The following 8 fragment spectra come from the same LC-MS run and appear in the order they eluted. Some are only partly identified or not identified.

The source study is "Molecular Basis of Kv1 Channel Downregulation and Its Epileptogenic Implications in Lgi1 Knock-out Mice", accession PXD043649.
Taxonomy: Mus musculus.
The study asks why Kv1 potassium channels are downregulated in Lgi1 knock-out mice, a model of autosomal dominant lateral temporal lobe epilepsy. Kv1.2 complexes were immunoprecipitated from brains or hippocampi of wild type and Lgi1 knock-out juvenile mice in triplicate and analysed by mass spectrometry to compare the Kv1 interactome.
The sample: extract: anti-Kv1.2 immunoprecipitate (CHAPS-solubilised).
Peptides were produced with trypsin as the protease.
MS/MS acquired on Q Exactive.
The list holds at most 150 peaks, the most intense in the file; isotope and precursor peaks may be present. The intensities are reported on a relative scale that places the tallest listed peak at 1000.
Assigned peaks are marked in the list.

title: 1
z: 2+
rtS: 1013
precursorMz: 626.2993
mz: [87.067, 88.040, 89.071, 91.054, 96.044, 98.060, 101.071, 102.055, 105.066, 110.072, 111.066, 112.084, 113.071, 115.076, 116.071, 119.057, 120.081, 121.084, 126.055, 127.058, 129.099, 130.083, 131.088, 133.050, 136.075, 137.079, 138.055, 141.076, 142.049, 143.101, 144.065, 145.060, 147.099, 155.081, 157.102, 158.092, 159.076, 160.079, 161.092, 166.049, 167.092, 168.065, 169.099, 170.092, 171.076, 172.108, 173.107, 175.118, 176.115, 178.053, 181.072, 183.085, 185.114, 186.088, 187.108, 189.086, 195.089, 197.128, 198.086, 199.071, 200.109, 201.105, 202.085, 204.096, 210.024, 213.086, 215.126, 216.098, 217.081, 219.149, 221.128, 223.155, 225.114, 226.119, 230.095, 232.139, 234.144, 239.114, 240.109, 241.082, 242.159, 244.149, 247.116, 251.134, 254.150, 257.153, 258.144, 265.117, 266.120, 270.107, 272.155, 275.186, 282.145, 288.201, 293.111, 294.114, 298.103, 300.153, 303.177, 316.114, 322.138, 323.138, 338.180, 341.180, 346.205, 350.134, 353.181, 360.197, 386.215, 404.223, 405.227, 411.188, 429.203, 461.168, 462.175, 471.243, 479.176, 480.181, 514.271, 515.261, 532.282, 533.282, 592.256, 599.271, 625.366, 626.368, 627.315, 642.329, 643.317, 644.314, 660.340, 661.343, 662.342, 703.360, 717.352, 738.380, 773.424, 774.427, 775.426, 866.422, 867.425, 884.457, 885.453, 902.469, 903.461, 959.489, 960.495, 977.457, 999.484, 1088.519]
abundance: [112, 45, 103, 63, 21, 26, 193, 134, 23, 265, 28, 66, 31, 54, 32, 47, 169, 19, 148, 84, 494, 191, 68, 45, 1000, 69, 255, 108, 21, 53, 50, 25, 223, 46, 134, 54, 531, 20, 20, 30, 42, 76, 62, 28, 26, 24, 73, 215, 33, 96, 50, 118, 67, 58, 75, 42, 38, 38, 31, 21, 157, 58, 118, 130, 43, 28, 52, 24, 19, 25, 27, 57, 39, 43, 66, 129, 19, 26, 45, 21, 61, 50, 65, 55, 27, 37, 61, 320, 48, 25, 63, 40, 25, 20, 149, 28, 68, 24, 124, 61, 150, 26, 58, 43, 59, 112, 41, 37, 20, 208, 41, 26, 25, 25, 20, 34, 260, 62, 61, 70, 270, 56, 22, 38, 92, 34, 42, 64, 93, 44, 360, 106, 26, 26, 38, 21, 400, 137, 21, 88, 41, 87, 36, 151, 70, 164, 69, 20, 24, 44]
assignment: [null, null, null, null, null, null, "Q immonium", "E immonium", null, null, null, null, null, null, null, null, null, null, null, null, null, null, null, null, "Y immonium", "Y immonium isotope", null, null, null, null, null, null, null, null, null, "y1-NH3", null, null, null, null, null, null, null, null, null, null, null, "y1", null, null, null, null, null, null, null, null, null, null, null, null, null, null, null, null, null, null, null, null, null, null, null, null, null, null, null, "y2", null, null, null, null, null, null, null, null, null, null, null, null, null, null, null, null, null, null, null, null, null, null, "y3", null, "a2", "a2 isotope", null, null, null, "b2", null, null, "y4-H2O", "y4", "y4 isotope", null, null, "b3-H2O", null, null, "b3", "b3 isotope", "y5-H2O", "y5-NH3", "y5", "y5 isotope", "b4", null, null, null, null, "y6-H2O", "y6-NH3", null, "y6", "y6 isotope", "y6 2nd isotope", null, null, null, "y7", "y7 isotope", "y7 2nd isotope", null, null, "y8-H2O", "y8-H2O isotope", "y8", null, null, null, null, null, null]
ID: [+57.0215]-YEELQQTAGR
Probability correct: 0.35
Next best: YE[+57.0215]ELQQTAGR (prob. 0.30); YEE[+57.0215]LQQTAGR (prob. 0.05)

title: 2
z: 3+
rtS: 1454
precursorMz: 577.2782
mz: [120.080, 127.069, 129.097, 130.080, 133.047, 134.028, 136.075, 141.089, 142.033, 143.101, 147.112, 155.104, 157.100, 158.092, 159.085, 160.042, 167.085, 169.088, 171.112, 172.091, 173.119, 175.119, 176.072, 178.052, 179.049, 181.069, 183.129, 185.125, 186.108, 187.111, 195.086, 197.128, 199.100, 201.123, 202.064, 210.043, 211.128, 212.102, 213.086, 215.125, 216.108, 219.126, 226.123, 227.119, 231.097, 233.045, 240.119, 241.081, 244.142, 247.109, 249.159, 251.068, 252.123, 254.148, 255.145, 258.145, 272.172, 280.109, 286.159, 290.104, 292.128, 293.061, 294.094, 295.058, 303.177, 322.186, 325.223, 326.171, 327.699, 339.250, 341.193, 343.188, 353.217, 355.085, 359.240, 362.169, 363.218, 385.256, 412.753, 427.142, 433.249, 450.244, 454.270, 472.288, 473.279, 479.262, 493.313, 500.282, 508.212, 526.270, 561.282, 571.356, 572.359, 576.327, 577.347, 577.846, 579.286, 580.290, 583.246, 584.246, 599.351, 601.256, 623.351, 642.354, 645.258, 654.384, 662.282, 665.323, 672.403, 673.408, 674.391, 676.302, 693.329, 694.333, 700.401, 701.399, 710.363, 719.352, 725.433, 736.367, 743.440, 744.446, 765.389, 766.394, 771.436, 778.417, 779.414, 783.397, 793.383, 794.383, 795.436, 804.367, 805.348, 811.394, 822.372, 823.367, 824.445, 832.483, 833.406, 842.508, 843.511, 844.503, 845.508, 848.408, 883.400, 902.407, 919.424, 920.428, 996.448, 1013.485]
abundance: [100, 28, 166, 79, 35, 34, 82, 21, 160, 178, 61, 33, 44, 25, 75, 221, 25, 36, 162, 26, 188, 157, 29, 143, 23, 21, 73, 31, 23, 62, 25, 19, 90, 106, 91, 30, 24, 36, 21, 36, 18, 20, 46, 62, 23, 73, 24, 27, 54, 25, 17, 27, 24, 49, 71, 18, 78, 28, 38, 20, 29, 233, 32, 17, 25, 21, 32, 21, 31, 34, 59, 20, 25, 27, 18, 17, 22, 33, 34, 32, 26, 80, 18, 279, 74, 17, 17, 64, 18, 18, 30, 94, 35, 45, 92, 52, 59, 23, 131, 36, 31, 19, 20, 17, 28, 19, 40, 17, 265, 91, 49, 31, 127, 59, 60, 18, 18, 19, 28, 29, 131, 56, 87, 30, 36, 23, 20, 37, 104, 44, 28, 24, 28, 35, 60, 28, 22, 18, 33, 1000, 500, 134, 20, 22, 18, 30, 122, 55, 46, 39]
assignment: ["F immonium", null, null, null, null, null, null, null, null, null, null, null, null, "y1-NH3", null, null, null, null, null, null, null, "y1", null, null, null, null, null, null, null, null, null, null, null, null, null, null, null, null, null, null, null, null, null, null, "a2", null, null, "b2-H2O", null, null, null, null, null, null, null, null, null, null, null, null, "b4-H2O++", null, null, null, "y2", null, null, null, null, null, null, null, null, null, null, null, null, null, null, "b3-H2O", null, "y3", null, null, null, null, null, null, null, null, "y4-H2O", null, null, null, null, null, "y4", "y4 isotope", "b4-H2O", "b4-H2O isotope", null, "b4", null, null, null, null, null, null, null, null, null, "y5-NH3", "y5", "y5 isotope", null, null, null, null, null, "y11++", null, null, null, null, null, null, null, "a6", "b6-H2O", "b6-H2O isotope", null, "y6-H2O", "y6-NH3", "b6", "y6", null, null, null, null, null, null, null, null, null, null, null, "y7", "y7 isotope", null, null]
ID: EEE[+57.0215]RPLPENEFQR
Probability correct: 0.70

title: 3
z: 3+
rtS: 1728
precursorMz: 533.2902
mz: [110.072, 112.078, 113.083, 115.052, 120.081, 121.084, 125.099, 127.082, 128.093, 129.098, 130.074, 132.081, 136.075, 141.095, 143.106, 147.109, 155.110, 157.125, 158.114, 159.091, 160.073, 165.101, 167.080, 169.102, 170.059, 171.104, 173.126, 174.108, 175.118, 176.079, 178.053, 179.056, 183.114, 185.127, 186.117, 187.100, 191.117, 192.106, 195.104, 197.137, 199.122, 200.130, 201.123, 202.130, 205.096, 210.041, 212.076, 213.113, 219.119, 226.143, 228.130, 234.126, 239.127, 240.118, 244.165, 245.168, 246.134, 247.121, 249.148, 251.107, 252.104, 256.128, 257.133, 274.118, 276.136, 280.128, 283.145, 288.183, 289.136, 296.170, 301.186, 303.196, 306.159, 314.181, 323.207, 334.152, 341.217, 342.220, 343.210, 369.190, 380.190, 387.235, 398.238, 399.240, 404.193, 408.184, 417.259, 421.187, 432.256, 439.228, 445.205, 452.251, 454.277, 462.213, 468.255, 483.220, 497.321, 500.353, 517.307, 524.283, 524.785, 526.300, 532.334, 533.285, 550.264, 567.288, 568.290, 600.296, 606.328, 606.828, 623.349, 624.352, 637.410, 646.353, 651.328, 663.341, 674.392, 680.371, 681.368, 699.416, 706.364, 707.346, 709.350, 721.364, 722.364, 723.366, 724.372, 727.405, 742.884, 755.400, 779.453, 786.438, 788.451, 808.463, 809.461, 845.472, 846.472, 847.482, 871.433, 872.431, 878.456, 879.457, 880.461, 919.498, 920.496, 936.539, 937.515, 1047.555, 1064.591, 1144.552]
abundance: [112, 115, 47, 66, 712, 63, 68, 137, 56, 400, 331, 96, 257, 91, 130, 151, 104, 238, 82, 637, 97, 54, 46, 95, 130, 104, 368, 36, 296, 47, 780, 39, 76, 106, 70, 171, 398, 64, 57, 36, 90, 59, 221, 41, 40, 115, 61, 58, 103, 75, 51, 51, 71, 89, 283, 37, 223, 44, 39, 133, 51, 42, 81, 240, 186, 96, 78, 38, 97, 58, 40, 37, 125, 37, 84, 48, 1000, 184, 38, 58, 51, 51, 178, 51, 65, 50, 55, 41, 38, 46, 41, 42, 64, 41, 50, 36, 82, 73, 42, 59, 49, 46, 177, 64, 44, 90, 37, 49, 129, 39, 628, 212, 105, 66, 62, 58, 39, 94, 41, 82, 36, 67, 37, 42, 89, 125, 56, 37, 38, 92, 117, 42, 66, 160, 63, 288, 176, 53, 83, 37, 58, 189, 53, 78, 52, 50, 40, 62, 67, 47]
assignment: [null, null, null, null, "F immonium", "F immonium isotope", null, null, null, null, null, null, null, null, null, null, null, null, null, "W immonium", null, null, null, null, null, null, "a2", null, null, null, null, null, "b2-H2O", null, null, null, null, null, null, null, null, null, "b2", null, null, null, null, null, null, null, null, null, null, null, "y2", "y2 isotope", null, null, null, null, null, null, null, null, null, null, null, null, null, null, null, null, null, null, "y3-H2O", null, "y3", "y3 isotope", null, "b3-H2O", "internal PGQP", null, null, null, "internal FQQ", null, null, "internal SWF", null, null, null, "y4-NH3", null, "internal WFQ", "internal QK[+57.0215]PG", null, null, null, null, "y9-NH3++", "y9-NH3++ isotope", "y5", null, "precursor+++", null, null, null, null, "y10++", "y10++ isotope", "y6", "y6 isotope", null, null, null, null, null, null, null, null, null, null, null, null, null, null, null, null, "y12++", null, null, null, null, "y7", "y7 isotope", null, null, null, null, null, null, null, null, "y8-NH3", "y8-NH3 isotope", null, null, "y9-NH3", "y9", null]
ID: LSWFQQK[+57.0215]PGQPPK
Probability correct: 0.75

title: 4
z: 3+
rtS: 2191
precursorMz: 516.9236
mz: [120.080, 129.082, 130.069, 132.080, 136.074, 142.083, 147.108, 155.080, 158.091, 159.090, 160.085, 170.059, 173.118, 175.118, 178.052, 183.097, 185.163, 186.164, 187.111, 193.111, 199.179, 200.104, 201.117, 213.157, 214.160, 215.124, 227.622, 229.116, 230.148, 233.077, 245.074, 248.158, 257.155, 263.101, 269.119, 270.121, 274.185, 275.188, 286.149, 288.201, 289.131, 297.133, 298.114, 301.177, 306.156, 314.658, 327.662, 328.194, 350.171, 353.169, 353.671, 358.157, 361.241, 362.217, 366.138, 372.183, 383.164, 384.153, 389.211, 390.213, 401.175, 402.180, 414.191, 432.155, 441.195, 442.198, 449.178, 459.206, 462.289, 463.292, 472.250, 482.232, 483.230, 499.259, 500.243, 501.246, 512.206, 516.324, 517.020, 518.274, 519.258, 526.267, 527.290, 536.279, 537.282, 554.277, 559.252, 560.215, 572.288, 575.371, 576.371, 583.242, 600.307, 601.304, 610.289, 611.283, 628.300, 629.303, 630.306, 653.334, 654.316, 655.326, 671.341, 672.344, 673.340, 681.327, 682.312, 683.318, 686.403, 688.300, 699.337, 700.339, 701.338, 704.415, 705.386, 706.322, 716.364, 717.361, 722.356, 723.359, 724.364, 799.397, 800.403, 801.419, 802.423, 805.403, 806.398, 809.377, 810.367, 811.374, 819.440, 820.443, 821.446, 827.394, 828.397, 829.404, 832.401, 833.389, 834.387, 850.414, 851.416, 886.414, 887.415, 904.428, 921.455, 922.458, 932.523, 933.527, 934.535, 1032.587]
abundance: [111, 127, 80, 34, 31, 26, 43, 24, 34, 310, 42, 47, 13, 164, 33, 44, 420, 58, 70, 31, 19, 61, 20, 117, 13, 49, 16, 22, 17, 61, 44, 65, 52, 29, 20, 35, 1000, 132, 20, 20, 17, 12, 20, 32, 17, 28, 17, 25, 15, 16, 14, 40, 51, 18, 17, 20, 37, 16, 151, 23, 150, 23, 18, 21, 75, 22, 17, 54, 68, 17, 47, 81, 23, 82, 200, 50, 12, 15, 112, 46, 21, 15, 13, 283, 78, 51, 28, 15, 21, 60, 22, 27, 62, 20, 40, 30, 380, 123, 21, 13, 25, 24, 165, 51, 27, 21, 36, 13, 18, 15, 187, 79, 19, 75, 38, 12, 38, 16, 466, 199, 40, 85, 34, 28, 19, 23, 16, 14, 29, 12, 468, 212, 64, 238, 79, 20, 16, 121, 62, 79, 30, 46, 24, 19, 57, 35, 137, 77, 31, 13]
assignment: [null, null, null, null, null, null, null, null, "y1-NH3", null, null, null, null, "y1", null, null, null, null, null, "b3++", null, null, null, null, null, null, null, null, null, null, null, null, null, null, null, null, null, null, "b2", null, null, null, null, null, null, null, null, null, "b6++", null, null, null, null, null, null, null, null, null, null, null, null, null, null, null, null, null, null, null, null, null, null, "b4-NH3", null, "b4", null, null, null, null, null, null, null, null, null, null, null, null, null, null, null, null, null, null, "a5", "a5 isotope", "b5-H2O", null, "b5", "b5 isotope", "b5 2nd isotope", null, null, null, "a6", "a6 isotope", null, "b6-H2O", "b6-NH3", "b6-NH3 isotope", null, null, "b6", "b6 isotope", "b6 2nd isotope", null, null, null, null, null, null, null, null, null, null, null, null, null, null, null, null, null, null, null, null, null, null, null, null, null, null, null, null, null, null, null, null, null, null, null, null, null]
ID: ERVNEAREELM[+15.9949]R with an M+1 precursor
Probability correct: 0.60

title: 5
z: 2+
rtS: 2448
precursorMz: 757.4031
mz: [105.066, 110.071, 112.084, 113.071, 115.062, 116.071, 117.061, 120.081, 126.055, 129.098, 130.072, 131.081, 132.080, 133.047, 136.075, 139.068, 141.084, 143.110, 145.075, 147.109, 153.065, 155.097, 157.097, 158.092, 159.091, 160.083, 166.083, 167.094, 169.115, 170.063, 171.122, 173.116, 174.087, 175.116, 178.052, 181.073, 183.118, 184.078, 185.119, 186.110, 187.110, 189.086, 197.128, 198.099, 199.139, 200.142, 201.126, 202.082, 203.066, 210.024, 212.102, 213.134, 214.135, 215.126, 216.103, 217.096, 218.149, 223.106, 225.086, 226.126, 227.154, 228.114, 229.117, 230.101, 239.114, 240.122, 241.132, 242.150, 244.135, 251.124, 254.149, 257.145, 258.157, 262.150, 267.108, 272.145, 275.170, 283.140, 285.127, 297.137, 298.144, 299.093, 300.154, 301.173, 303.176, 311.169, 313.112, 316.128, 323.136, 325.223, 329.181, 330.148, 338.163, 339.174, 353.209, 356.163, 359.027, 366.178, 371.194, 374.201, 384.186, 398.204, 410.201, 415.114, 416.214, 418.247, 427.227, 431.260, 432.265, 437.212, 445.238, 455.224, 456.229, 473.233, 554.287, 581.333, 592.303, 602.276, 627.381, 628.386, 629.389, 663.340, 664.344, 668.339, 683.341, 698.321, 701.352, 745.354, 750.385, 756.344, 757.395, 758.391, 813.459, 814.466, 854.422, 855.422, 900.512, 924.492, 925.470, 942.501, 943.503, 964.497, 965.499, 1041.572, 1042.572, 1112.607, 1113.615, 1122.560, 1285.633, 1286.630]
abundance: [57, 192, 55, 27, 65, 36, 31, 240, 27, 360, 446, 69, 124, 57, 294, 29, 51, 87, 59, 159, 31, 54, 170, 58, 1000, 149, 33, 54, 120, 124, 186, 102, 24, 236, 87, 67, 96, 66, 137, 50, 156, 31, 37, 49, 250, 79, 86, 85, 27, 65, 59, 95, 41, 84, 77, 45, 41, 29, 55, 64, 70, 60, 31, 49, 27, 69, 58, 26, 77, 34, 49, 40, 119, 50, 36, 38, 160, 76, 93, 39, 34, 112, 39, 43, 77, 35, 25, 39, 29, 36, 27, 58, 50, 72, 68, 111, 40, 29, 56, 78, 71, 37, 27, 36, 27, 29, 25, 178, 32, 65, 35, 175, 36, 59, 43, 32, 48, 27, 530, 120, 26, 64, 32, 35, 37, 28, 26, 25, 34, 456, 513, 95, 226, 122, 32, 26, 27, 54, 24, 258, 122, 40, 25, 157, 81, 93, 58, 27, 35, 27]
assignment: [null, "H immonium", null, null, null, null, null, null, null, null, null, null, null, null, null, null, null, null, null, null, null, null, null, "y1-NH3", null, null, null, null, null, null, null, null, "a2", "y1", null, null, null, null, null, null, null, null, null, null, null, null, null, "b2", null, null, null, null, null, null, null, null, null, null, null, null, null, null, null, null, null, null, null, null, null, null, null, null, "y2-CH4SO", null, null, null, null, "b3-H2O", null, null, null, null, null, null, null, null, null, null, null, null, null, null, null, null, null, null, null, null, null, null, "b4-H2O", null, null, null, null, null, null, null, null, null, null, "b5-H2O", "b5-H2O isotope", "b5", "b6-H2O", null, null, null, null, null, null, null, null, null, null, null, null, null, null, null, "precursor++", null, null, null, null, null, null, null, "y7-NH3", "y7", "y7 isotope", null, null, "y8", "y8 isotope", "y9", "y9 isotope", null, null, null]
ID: SNVTAVH[+57.0215]KANIM[+15.9949]R
Probability correct: 0.25
Next best: SNVTAVHK[+57.0215]ANIM[+15.9949]R (prob. 0.15)

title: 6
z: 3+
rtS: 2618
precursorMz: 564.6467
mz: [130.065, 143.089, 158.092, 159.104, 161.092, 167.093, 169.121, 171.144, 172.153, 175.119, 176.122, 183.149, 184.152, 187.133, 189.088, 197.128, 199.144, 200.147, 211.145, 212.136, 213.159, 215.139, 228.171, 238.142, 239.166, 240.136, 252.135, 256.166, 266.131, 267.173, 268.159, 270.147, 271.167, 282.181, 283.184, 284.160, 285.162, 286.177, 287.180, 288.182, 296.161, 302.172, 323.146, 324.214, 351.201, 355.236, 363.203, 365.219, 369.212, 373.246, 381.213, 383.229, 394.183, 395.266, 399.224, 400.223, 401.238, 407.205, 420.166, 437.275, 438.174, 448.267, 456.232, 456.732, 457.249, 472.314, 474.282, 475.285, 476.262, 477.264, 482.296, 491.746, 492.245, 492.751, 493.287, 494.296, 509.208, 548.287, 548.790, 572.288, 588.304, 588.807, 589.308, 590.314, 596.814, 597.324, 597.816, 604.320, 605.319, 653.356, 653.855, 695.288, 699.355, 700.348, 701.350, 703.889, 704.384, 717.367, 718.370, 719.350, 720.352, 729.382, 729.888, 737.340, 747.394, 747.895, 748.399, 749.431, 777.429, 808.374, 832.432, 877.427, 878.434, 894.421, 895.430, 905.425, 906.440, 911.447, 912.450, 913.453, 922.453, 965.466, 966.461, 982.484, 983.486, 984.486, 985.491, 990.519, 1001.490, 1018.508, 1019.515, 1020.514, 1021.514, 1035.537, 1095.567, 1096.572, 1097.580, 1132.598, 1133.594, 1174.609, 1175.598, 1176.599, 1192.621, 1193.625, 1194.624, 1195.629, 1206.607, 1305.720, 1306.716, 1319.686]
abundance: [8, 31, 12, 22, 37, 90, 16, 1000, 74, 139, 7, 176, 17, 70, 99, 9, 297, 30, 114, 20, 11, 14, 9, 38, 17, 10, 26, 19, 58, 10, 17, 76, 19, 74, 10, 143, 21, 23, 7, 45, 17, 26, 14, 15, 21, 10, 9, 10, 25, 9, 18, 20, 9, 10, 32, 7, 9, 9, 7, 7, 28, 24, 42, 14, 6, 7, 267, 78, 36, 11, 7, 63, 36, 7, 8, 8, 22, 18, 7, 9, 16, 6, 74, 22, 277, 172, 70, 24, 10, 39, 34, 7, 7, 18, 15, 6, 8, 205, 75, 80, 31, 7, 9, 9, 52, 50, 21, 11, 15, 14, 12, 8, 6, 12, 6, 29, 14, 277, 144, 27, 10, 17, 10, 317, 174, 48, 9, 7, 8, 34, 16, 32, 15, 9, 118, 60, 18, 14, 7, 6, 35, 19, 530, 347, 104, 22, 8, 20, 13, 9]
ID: no peptide assigned

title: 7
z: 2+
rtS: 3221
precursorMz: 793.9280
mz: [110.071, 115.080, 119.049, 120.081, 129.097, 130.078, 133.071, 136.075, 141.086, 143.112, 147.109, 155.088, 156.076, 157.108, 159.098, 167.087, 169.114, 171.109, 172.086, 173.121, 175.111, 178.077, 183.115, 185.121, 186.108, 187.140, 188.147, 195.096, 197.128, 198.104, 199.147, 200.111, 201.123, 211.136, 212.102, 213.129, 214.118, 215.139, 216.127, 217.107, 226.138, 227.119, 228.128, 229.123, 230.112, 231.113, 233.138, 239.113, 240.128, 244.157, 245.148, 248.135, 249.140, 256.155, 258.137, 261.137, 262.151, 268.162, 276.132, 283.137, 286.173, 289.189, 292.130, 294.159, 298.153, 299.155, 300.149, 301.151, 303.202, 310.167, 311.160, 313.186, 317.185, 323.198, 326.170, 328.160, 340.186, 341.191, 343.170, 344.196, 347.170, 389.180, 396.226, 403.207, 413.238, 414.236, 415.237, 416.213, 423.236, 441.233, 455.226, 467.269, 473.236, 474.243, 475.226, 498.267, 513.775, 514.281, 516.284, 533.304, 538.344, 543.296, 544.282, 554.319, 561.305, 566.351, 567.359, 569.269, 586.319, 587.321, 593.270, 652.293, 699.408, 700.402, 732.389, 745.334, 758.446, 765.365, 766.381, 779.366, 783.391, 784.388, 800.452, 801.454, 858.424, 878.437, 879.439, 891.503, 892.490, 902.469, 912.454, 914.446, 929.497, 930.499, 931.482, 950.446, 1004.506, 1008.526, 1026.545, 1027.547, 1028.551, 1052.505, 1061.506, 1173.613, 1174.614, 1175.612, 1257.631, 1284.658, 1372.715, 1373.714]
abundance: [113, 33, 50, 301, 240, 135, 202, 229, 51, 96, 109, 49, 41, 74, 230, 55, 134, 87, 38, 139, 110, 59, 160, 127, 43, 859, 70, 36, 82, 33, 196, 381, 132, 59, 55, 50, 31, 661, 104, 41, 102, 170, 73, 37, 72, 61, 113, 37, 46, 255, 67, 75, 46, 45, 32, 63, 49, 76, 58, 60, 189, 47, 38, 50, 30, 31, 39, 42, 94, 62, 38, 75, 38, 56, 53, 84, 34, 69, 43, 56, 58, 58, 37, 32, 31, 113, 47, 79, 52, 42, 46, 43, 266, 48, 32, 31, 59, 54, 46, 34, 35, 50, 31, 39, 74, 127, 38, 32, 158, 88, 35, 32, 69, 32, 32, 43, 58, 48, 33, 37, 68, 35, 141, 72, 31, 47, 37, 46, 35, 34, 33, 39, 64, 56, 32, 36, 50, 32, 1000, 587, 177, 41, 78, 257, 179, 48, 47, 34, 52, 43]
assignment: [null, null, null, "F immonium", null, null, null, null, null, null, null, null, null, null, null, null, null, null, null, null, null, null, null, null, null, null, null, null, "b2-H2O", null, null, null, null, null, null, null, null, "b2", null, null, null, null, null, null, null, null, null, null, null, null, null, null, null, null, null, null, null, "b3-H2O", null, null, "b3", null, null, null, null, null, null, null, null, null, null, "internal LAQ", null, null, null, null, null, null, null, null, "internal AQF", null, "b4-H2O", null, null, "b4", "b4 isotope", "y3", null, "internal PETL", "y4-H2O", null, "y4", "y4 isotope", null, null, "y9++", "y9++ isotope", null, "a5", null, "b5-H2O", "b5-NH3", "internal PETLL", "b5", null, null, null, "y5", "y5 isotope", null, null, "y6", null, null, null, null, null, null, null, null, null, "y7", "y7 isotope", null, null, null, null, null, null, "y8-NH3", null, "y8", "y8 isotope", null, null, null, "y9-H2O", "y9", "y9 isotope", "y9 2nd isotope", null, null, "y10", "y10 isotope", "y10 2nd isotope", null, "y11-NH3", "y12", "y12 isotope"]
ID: TLAQFPETLLGD[+57.0215]PK
Probability correct: 0.70

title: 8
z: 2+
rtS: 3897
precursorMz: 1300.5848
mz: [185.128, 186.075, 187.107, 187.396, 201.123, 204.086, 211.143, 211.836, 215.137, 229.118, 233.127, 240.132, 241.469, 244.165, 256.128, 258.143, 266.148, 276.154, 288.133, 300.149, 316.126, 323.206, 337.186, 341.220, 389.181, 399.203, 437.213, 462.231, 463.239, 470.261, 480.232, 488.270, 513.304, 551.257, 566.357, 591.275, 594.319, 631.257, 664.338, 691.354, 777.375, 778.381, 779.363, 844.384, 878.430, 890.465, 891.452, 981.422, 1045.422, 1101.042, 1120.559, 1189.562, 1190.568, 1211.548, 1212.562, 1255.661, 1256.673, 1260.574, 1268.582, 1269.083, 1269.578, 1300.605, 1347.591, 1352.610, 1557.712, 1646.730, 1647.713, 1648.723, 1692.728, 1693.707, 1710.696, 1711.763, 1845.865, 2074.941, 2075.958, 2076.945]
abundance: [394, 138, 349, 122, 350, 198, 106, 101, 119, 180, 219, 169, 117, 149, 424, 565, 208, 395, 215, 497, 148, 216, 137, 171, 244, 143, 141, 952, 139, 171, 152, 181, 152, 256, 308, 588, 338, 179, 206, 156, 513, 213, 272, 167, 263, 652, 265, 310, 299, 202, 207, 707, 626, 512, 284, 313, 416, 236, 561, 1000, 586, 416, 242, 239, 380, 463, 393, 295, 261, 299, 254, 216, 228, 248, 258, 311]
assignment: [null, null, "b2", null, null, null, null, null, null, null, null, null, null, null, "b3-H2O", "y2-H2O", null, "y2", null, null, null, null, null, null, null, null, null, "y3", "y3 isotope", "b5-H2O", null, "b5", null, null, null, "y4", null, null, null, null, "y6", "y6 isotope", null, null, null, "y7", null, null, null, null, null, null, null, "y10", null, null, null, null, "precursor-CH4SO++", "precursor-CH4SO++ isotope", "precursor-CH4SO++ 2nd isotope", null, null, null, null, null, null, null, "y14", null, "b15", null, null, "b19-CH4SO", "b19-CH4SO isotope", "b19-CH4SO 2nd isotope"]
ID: SVSLTC[+57.0215]M[+15.9949]INGFYPSDISVEWEK with a sodium ion in place of a proton (+21.982 Da) (unlocalised)
Probability correct: 0.40